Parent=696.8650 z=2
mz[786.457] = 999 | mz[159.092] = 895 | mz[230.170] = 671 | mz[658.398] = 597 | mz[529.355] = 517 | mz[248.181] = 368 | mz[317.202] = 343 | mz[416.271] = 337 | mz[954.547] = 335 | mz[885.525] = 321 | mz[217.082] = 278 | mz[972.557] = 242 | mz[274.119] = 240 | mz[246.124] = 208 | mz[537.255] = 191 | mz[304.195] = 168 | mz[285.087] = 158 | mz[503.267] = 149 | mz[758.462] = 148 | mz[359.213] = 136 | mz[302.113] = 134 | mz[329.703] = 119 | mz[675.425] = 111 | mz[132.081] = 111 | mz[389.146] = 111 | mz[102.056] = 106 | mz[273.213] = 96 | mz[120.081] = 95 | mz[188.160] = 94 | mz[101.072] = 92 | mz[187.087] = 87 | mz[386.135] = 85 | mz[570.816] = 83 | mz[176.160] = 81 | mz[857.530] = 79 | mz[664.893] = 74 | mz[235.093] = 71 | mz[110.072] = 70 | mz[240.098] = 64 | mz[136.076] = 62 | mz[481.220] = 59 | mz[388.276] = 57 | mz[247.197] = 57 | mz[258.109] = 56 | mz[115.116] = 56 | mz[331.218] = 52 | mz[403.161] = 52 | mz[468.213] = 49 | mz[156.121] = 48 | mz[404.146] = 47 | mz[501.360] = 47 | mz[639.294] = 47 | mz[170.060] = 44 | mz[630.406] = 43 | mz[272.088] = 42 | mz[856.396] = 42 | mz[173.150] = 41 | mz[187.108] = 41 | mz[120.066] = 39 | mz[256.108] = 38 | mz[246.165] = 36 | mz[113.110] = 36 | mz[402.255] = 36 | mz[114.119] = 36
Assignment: (tmt)-SVIEQVSWDT (prob. 99%)
Mods: a TMT 6/10/11-plex tag on the N-terminus | Formula: C59[13C]4H98N13[15N]O21 | Calculated mass: 1391.7136 Da | Precursor mass error: +1.4 ppm | Matched intensity: 70% | Backbone bonds with an ion: 9 of 9 | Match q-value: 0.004 | Protein: Myosin phosphatase Rho-interacting protein (MPRIP, Q6WCQ1) | Protein positions: 1016-1025 | Protein's organism: Homo sapiens | Neutral mass: 1391.715 Da
Ion assignments: y1 (120.066), y2 (235.093), b1 (317.202), b2 (416.271), b3 (529.355), b4 (658.398), b5 (786.457), b6 (885.525), b7 (972.557), y1-H2O (102.056), y2-H2O (217.082), y3-H2O (403.161), b7-H2O (954.547), a2 (388.276), a3 (501.360), a4 (630.406), a5 (758.462), a6 (857.530), internal VS (187.108), internal EQ-H2O (240.098), internal SW-CO (246.124), internal SW-H2O (256.108), internal EQ (258.109), internal SW (274.119), internal WD (302.113), internal SWD (389.146), Imm-Q (101.072), Imm-W (159.092), tag ion (230.170)

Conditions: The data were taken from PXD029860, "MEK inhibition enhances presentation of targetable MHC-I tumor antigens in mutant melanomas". The sample originates from Homo sapiens. Sample details: strain: SK-MEL-5; material: melanoma cells. The digesting enzyme was trypsin. Mass spectrometer: Orbitrap Exploris 480. Fragmentation method: HCD.